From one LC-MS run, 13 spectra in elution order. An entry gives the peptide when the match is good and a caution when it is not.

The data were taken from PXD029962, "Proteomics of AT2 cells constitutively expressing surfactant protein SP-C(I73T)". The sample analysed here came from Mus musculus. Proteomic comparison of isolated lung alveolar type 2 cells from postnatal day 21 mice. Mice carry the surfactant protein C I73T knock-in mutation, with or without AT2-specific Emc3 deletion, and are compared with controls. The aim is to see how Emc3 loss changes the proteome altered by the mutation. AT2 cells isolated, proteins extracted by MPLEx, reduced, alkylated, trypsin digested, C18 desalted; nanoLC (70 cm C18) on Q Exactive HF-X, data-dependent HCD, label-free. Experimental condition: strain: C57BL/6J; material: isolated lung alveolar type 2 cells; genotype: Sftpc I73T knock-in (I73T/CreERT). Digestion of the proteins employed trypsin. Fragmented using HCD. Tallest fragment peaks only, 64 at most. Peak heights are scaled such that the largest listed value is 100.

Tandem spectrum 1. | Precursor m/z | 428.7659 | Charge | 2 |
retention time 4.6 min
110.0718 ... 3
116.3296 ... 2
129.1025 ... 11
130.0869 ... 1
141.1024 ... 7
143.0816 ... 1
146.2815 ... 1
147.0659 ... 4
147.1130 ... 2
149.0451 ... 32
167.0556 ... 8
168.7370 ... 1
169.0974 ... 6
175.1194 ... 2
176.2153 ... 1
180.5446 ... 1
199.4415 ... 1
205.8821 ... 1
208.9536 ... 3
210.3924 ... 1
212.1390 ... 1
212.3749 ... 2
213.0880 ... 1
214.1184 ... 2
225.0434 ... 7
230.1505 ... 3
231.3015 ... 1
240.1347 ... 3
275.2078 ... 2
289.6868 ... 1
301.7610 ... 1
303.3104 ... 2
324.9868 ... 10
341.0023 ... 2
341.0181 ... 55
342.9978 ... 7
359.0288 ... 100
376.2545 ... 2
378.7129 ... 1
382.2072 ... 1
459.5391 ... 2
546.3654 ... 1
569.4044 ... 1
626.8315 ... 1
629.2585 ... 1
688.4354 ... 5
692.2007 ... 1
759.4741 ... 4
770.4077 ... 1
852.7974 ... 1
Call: PAAAAVTKK 90%
Annotated peaks:
- y1, 147.1130
- y2, 275.2078
- y3, 376.2545
- y5, 546.3654
- y7, 688.4354
- y8, 759.4741
- b2, 169.0974
- b3, 240.1347
- b5, 382.2072
- y1-H2O, 129.1025
- y1-NH3, 130.0869
- a2, 141.1024
- a3, 212.1390

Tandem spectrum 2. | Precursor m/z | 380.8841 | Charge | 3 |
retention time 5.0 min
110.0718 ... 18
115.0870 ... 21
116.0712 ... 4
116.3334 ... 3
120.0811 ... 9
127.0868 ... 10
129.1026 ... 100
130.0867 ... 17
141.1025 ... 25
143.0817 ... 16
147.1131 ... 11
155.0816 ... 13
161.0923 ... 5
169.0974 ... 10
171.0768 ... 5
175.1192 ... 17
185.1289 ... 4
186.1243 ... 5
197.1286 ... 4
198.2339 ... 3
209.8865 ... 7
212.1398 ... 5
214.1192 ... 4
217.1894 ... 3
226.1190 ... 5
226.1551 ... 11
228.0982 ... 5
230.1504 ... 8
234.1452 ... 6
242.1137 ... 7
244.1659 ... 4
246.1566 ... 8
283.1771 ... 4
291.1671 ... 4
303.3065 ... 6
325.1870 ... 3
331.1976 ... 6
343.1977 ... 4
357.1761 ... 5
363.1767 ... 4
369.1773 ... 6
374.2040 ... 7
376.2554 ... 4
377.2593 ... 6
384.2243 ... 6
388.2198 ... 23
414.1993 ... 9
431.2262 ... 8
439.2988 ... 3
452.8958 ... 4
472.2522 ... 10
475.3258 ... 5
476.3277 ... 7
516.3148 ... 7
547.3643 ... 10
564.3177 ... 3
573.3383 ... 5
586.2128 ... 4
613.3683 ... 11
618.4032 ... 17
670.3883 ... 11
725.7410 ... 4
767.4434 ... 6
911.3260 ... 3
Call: (+57.02)-KTSGPPKGPSK 30%; else K(+57.02)TSGPPKGPSK 25%; else KTSGPPK(+57.02)GPSK 15%
These differ only in where the modification sits.
Annotated peaks under the best match:
- y1, 147.1131
- y2, 234.1452
- y3, 331.1976
- y4, 388.2198
- y5, 516.3148
- y6, 613.3683
- y8, 767.4434
- y8++, 384.2243
- b1, 186.1243
- b3, 374.2040
- b4, 431.2262
- y1-H2O, 129.1026
- y1-NH3, 130.0867
- b3-NH3, 357.1761
- b4-NH3, 414.1993
- internal SGP, 242.1137
- internal PKG, 283.1771
- internal PPKGPS, 564.3177

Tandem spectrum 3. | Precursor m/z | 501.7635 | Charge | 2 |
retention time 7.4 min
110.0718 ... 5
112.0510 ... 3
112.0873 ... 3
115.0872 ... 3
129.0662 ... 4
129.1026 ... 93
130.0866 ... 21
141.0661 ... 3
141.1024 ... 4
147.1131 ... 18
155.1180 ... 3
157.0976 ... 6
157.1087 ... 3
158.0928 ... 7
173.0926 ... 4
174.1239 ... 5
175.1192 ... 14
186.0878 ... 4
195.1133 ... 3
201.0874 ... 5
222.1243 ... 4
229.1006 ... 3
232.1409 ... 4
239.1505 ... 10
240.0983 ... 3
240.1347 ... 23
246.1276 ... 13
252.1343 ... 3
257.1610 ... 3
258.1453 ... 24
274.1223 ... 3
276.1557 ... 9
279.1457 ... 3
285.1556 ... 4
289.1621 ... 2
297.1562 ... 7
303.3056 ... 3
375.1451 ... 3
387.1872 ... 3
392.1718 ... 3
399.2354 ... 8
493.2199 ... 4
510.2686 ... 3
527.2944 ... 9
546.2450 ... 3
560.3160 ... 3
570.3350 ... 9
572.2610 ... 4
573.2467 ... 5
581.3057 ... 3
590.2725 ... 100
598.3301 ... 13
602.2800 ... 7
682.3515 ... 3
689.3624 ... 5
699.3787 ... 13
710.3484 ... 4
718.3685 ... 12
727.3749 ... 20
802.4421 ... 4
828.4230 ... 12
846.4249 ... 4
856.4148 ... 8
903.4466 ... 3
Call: VGQKPTC(+57.02)GR 99%
Annotated peaks:
- y1, 175.1192
- y2, 232.1409
- y3, 392.1718
- y4, 493.2199
- y5, 590.2725
- y6, 718.3685
- y7, 846.4249
- y8, 903.4466
- b2, 157.0976
- b3, 285.1556
- y1-H2O, 157.1087
- y1-NH3, 158.0928
- y3-NH3, 375.1451
- y5-H2O, 572.2610
- y5-NH3, 573.2467
- y7-H2O, 828.4230
- a2, 129.1026
- a3, 257.1610
- internal GQ, 186.0878
- imm R-NH3, 112.0873

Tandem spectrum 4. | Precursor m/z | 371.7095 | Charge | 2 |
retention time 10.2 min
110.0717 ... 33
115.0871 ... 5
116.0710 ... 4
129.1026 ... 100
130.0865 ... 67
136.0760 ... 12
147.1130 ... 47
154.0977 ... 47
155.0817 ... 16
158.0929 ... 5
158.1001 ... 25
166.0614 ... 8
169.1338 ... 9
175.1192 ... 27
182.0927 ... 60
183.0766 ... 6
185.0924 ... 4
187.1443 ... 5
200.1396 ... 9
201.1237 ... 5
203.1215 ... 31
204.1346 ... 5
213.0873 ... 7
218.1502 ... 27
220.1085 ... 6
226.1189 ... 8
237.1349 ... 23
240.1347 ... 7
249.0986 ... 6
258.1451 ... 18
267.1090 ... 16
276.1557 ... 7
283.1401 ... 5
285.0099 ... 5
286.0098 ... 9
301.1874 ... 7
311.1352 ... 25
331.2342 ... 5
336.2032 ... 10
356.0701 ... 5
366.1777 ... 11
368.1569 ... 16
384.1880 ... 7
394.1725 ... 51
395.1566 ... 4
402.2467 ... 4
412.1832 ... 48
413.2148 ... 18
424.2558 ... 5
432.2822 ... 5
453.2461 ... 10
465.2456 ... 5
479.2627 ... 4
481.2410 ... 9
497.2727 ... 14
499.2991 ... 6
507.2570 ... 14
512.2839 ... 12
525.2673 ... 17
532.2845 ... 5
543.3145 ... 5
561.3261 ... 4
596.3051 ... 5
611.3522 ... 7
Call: QAE(-18.01)TLAK 75%; else QAET(-18.01)LAK 10%
These differ only in where the modification sits.
Annotated peaks under the best match:
- y1, 147.1130
- y2, 218.1502
- y3, 331.2342
- y4, 432.2822
- y5, 543.3145
- b3, 311.1352
- b4, 412.1832
- b5, 525.2673
- b6, 596.3051
- y1-H2O, 129.1026
- y1-NH3, 130.0865
- y2-H2O, 200.1396
- y2-NH3, 201.1237
- b2-H2O, 182.0927
- b2-NH3, 183.0766
- b4-H2O, 394.1725
- b4-NH3, 395.1566
- b5-H2O, 507.2570
- a3, 283.1401
- a4, 384.1880
- a5, 497.2727

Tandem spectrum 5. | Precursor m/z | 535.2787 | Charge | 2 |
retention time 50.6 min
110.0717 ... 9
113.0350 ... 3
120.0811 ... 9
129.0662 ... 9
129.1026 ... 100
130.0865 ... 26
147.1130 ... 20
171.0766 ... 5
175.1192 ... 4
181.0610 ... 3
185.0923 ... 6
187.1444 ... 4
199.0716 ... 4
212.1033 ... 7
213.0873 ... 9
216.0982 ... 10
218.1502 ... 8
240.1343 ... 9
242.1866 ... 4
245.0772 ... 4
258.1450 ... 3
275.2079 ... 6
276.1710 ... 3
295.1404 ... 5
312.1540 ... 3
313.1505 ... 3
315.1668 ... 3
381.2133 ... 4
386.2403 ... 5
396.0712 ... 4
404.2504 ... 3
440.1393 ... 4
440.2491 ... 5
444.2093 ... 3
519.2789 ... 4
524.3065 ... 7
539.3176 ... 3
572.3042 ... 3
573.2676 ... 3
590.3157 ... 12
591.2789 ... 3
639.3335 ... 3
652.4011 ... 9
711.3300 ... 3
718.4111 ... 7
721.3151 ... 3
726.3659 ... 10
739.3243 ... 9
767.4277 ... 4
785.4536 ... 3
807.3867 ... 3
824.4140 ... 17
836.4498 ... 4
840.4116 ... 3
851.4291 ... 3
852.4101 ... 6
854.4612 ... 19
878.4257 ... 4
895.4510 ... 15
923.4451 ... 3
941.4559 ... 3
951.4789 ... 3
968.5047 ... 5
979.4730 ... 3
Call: unassigned

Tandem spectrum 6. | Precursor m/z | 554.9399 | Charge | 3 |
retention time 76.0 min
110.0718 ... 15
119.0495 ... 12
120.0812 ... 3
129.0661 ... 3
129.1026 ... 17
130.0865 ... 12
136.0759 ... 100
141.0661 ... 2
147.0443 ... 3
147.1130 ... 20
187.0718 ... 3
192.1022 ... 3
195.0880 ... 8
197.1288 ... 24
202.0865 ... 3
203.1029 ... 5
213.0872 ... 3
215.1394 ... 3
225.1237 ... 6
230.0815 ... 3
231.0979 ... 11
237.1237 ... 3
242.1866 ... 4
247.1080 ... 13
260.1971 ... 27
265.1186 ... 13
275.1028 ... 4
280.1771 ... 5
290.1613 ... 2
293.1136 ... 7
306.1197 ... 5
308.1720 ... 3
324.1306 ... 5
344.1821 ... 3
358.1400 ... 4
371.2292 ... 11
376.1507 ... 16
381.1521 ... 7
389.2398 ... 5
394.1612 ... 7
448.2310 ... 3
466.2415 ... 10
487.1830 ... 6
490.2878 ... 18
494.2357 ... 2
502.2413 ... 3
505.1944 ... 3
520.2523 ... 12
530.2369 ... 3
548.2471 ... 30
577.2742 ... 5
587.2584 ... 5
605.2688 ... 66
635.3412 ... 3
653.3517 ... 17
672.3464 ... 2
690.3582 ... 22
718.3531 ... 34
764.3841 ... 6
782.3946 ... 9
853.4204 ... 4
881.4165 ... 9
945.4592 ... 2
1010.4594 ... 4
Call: ELGE(-18.01)HGLYEYTELK 45%; else E(-18.01)LGEHGLYEYTELK 40%
These differ only in where the modification sits.
Annotated peaks under the best match:
- y1, 147.1130
- y2, 260.1971
- y3, 389.2398
- y4, 490.2878
- y5, 653.3517
- y6, 782.3946
- y7, 945.4592
- b5, 548.2471
- b6, 605.2688
- b7, 718.3531
- b8, 881.4165
- b9, 1010.4594
- y1-H2O, 129.1026
- y1-NH3, 130.0865
- y2-H2O, 242.1866
- y3-H2O, 371.2292
- y5-H2O, 635.3412
- y6-H2O, 764.3841
- b2-H2O, 225.1237
- b5-H2O, 530.2369
- a2, 215.1394
- a5, 520.2523
- a6, 577.2742
- a7, 690.3582
- a8, 853.4204
- internal HG, 195.0880
- internal TE-CO, 203.1029
- internal TE-H2O, 213.0872
- internal TE, 231.0979
- internal YT-CO, 237.1237
- internal YT-H2O, 247.1080
- internal YT, 265.1186
- internal YE-H2O, 275.1028
- internal YE, 293.1136
- internal GE(-18.01)H, 306.1197
- internal HGL, 308.1720
- internal TEL, 344.1821
- internal EYT-H2O, 376.1507
- internal EYT, 394.1612
- imm H, 110.0718
- imm Y, 136.0759

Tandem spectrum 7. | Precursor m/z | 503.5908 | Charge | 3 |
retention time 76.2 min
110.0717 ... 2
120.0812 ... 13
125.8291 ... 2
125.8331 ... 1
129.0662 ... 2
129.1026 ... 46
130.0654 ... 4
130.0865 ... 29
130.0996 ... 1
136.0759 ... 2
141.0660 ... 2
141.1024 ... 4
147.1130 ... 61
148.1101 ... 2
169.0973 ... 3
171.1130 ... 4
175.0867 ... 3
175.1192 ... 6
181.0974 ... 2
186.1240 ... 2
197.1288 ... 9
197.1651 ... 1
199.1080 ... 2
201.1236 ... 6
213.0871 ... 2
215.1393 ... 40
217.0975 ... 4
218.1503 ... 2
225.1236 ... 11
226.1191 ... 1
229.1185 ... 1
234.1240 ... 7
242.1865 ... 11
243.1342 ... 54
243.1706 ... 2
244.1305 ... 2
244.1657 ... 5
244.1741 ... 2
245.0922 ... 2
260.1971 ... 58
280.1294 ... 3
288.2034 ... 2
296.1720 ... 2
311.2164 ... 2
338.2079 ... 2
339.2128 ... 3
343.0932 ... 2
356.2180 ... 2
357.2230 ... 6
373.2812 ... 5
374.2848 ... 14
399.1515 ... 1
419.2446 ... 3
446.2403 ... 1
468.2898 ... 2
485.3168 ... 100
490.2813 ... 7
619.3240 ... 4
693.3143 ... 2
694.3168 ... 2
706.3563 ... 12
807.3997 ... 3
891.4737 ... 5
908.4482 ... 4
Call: NFDLQK(+57.02)SEAMLR 40%
Annotated peaks:
- y1, 175.1192
- y2, 288.2034
- y3, 419.2446
- y4, 490.2813
- y5, 619.3240
- y6, 706.3563
- y7, 891.4737
- y7++, 446.2403
- b2-NH3, 245.0922
- a2, 234.1240
- imm F, 120.0812

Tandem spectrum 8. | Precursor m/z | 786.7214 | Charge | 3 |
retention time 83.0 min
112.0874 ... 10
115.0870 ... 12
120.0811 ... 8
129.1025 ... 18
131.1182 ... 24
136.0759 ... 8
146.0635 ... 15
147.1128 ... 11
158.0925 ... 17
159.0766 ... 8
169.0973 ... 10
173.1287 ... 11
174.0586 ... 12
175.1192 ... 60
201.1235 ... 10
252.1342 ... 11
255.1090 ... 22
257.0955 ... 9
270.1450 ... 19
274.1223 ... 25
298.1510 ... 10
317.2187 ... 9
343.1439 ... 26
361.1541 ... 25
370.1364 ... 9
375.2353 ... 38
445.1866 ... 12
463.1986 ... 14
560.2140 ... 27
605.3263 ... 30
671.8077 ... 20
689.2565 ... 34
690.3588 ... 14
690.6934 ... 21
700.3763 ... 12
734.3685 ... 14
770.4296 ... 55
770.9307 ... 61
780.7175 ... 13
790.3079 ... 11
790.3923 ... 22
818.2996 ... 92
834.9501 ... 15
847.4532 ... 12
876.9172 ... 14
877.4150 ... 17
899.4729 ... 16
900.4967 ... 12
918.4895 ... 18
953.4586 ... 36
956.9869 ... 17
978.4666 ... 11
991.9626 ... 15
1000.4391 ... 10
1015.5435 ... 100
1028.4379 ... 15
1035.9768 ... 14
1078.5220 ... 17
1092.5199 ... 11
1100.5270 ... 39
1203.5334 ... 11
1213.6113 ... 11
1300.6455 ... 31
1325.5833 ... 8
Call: (+43.01)-MDRDEEPLSARPALETESLR 60%
Annotated peaks:
- y1, 175.1192
- y3, 375.2353
- y5, 605.3263
- y6, 734.3685
- y7, 847.4532
- y8, 918.4895
- y9, 1015.5435
- y14++, 770.4296
- y15++, 834.9501
- y16++, 899.4729
- y17++, 956.9869
- y18+++, 690.3588
- b15++, 877.4150
- b18++, 1035.9768
- b19++, 1092.5199
- y1-NH3, 158.0925
- b11-H2O, 1325.5833
- precursor-H2O+++, 780.7175
- imm R-NH3, 112.0874
- y18+++ 13C, 690.6934
- y14++ 13C, 770.9307

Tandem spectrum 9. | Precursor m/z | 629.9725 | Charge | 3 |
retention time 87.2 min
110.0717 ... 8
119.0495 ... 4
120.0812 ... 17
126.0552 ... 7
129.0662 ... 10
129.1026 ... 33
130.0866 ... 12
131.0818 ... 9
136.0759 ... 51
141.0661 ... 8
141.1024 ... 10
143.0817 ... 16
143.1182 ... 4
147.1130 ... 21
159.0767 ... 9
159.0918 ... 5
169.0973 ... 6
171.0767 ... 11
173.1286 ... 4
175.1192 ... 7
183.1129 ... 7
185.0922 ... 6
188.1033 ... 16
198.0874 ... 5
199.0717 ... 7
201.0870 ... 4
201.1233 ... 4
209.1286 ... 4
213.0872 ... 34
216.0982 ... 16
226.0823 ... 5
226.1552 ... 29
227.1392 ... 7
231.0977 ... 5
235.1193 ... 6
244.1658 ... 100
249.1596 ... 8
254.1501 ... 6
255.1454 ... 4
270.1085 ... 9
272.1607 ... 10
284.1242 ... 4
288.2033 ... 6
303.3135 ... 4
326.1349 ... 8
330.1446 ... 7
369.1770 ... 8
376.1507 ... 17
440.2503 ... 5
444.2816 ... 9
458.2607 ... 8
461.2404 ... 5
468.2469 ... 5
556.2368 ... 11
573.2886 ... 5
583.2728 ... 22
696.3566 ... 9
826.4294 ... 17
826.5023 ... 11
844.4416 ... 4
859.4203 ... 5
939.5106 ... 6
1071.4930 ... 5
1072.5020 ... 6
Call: NTGTEAPDYLAT(-18.01)VDVDPK 15%; else NTGT(-18.01)EAPDYLATVDVDPK 10%
These differ only in where the modification sits.
Annotated peaks under the best match:
- y1, 147.1130
- y2, 244.1658
- y4, 458.2607
- y5, 573.2886
- y8, 826.4294
- y9, 939.5106
- b2, 216.0982
- y1-H2O, 129.1026
- y1-NH3, 130.0866
- y2-H2O, 226.1552
- y2-NH3, 227.1392
- y4-H2O, 440.2503
- b2-H2O, 198.0874
- b2-NH3, 199.0717
- b6-H2O, 556.2368
- a2, 188.1033
- internal AT(-18.01)V, 254.1501
- internal APD, 284.1242
- internal AT(-18.01)VD, 369.1770
- internal PDY, 376.1507
- imm Y, 136.0759

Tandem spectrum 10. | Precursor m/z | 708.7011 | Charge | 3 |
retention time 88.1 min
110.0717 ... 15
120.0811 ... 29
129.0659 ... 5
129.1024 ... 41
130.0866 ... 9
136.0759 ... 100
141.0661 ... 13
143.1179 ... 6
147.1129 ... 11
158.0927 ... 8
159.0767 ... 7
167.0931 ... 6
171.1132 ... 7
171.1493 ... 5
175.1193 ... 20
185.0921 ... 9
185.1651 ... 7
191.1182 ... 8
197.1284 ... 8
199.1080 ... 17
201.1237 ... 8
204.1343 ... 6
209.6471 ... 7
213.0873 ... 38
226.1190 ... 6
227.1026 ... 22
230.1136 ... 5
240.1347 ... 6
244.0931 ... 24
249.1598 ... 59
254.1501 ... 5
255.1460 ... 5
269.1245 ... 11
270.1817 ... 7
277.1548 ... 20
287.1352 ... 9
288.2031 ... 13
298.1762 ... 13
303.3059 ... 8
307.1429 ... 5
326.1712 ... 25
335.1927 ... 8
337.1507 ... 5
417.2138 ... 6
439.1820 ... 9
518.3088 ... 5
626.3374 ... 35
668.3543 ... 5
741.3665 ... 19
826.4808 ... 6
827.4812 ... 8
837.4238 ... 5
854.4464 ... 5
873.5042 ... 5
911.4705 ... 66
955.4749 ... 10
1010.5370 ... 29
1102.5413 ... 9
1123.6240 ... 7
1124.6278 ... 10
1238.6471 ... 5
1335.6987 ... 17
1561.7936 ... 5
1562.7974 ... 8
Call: YLGTQPEPDIVGLDSGH(+57.02)IR 70%
Annotated peaks:
- y1, 175.1193
- y2, 288.2031
- y5, 626.3374
- y6, 741.3665
- y7, 854.4464
- y8, 911.4705
- y9, 1010.5370
- y10, 1123.6240
- y11, 1238.6471
- y12, 1335.6987
- y12++, 668.3543
- y14, 1561.7936
- b2, 277.1548
- y1-NH3, 158.0927
- y7-NH3, 837.4238
- b4-H2O, 417.2138
- a2, 249.1598
- internal GT-H2O, 141.0661
- internal LG-CO, 143.1179
- internal GT, 159.0767
- internal LG, 171.1132
- internal PD-CO, 185.0921
- internal PE-CO, 199.1080
- internal PD, 213.0873
- internal QP, 226.1190
- internal PE, 227.1026
- internal TQ, 230.1136
- internal GTQ-H2O, 269.1245
- internal IVG, 270.1817
- internal GTQ, 287.1352
- internal PDI, 326.1712
- internal PEPD, 439.1820
- imm H, 110.0717
- imm Y, 136.0759
- y14 13C, 1562.7974

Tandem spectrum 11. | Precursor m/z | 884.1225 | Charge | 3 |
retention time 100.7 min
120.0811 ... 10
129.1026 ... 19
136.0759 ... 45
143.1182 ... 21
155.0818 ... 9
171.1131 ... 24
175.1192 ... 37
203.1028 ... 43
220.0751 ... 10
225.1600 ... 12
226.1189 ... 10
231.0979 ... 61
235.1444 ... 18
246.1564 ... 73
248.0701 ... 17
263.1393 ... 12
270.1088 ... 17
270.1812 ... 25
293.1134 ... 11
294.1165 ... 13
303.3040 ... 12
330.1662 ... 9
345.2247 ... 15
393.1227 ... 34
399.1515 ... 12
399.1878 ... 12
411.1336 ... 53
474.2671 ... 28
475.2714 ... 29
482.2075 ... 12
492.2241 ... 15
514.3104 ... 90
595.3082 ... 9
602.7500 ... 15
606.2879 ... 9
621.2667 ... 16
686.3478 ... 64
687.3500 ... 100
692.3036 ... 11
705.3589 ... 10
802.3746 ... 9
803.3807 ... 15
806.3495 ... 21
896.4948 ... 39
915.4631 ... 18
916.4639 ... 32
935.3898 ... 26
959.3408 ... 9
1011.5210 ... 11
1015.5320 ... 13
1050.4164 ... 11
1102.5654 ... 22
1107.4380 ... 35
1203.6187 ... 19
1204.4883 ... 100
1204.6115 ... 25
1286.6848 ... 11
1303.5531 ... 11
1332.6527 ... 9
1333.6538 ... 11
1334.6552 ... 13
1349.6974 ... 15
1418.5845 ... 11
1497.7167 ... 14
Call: C(+57.02)SYVVTNGLGVNVFKDPVADPNKR selected as M+1 85%
Annotated peaks:
- y1, 175.1192
- y4, 514.3104
- y8, 896.4948
- y9, 1011.5210
- y11, 1286.6848
- b2, 248.0701
- b3, 411.1336
- b3-H2O, 393.1227
- b6-H2O, 692.3036
- b7-H2O, 806.3495
- a2, 220.0751
- internal LGV, 270.1812
- imm F, 120.0811
- imm Y, 136.0759

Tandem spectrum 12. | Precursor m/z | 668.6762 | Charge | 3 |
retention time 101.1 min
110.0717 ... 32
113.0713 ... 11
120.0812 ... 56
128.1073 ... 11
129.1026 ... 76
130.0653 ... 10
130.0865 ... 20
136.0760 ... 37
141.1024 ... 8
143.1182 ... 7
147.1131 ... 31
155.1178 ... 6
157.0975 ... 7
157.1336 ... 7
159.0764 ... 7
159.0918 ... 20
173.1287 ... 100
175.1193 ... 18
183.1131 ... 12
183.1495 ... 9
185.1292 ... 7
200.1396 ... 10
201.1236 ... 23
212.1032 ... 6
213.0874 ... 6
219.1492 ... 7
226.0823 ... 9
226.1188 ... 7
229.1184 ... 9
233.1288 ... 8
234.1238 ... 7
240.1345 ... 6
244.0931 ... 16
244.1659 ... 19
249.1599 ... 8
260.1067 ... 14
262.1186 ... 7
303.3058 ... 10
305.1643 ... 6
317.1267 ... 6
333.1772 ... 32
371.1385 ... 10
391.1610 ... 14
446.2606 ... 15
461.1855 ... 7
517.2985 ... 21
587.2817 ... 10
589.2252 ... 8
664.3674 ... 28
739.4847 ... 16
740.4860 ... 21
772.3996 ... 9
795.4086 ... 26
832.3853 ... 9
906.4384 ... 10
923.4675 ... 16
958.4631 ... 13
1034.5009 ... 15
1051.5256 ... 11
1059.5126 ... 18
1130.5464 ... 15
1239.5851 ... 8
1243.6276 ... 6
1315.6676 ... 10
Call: TVENFVALATGEK(+57.02)GYGYK 40%
Annotated peaks:
- y1, 147.1131
- y5, 587.2817
- y6, 772.3996
- y8, 958.4631
- y9, 1059.5126
- y10, 1130.5464
- y11, 1243.6276
- b2, 201.1236
- y1-H2O, 129.1026
- y1-NH3, 130.0865
- b2-H2O, 183.1131
- a2, 173.1287
- internal ENF, 391.1610
- imm F, 120.0812
- imm Y, 136.0760

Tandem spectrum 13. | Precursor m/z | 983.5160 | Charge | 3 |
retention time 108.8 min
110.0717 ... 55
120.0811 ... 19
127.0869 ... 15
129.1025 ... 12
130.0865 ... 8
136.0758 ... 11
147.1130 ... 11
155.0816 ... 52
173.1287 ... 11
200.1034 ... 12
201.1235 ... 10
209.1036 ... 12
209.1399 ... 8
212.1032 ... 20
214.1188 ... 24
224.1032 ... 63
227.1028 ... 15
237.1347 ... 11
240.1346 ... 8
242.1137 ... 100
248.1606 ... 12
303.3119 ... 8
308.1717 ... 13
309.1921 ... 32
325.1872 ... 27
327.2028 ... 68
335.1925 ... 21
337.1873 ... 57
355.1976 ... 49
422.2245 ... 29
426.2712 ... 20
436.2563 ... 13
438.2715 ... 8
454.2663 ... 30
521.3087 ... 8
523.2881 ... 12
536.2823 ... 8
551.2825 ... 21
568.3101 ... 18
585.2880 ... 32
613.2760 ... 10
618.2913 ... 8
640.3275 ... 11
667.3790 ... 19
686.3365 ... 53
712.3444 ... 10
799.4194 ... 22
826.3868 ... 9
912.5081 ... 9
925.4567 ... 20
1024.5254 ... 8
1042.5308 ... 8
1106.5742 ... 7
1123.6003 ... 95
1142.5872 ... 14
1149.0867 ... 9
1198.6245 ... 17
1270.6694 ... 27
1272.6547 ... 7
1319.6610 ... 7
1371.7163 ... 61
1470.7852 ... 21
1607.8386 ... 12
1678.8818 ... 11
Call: (+43.01)-GVPGSIVNVSSMVAHVTFPNLITYSSTK 80%
Annotated peaks:
- y1, 147.1130
- y2, 248.1606
- y3, 335.1925
- y4, 422.2245
- y5, 585.2880
- y6, 686.3365
- y7, 799.4194
- y8, 912.5081
- y10, 1123.6003
- y12, 1371.7163
- y13, 1470.7852
- y14, 1607.8386
- b2, 200.1034
- y1-H2O, 129.1025
- y1-NH3, 130.0865
- y10-NH3, 1106.5742
- b6-H2O, 536.2823
- internal PGS-H2O, 224.1032
- internal PGS, 242.1137
- internal VAH, 308.1717
- internal PNL, 325.1872
- internal IVN, 327.2028
- internal PGSI, 355.1976
- internal IVNV, 426.2712
- internal PNLI, 438.2715
- internal PGSIV, 454.2663
- internal PGSIVN, 568.3101
- imm H, 110.0717
- imm F, 120.0811
- imm Y, 136.0758